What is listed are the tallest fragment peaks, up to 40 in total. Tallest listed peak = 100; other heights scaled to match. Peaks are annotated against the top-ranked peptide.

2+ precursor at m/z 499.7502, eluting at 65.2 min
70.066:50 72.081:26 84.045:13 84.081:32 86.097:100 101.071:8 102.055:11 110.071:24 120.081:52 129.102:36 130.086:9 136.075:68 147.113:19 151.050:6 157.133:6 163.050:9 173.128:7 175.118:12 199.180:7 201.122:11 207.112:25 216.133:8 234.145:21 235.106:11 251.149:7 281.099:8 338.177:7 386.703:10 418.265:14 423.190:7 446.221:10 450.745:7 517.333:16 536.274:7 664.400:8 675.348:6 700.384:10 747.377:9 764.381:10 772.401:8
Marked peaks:
imm. E-H2O: 84.045
imm. K-NH3: 84.081
imm. L/I: 86.097
imm. E: 102.055
y1-H2O: 129.102
y1-NH3: 130.086
imm. Y: 136.075
y1: 147.113
a2: 207.112
b2: 235.106
y3: 423.190
y4: 536.274
y6-CH4SO: 700.384
y6: 764.381
Suggested sequence: YADLLM[Oxidation]EK (40%); something unlisted (60%)
Observed mass: 997.486 Da

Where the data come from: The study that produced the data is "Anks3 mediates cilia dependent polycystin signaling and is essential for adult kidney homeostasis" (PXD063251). Species: Mus musculus. The protease used was trypsin. Instrument: Q Exactive Plus.